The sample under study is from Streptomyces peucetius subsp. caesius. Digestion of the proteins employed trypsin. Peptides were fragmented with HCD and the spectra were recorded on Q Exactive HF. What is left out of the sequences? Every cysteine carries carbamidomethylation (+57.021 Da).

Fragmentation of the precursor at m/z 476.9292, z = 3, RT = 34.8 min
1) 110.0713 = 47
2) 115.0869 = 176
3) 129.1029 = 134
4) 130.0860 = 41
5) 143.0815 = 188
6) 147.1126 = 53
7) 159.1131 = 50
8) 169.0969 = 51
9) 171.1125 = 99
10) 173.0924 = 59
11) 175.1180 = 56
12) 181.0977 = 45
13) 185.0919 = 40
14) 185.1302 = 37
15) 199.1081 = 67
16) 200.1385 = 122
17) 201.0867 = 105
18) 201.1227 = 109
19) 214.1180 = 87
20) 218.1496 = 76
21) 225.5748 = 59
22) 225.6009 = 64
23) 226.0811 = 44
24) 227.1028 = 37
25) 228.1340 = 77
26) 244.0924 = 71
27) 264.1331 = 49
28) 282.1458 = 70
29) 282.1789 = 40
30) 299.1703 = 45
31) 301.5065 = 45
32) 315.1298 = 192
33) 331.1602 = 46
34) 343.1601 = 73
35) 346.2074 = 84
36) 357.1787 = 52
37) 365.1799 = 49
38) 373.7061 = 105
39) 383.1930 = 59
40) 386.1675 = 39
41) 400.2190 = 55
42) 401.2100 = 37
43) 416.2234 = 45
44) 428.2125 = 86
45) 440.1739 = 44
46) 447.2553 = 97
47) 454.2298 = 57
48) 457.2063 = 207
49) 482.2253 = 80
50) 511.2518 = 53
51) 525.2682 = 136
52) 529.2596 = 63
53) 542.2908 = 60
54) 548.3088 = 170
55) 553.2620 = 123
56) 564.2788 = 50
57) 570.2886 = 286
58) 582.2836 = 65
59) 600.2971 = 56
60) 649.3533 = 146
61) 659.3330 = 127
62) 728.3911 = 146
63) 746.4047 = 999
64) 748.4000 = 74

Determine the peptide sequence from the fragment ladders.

With m/z 476.9292 and charge 3+, the precursor has a neutral mass of 1427.766 Da.

Stepping through the y ions from the C-terminus, beginning from water plus a proton (19.018):
y1 147.1126: +128.0948 = K
y2 218.1496: +71.0370 = A
y? 346.2074: +128.0578 = possibly Q, or A + G (order not shown)
y? 447.2553: +101.0479 = T
y? 548.3088: +101.0535 = T
y? 649.3533: +101.0445 = T
y? 746.4047: +97.0514 = P
Subtracting the last y ion from MH+: 682.37 = a gap (residues unknown)

The b ions, taken from the N-terminus, build up from a proton (1.007):
b2 143.0815: +142.0742 = a gap consistent with A + A
b3 214.1180: +71.0365 = A
b4 343.1601: +129.0421 = E
b5 457.2063: +114.0462 = N
b6 570.2886: +113.0823 = L/I

Across the two ladders, b 570.2886 to the complement of y 746.4047: 113.09 = L/I

Partial sequence: {142.0742}AENLLPTTT{128.0578}AK. I and L are not distinguished.

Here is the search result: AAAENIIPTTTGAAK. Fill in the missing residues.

Gap 142.0742 -> AA (142.074)
Gap 128.0578 -> GA (128.059)
Peptide mass: 1427.762 Da (calculated).

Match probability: 99%
Peak labels:
115.0869 → a2
129.1029 → y1-H2O
130.0860 → y1-NH3
143.0815 → b2
147.1126 → y1
171.1125 → int(PT-CO)
173.0924 → int(AE-CO)
181.0977 → int(PT-H2O)
199.1081 → int(PT)
200.1385 → y2-H2O
201.0867 → int(AE)
201.1227 → y2-NH3
214.1180 → b3
218.1496 → y2
226.0811 → int(EN-H2O)
228.1340 → int(NI)
244.0924 → int(EN)
315.1298 → int(AEN)
331.1602 → int(TTGA)
343.1601 → b4
346.2074 → y4
357.1787 → int(ENI)
373.7061 → y8 2+
386.1675 → int(AAEN)
428.2125 → int(AENI)
440.1739 → b5-NH3
447.2553 → y5
457.2063 → b5
529.2596 → int(PTTTGA)
542.2908 → a6
548.3088 → y6
553.2620 → b6-NH3
570.2886 → b6
649.3533 → y7
728.3911 → y8-H2O
746.4047 → y8